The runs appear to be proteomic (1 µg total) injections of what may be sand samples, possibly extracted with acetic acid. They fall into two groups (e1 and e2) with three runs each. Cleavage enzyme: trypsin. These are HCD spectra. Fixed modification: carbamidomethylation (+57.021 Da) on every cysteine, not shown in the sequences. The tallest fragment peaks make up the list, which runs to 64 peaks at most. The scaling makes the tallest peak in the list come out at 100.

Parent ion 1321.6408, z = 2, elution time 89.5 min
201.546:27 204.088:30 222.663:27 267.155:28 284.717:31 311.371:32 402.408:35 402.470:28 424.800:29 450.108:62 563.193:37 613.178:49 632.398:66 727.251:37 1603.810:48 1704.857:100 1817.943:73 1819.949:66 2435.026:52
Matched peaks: int CEC at 450.108; b4 at 563.193; y6 at 632.398; y16 at 1603.810; y17 at 1704.857; y18 at 1817.943
Suggested sequence: ICECYVLTDNAEAAADTITSLIAK
Confidence: low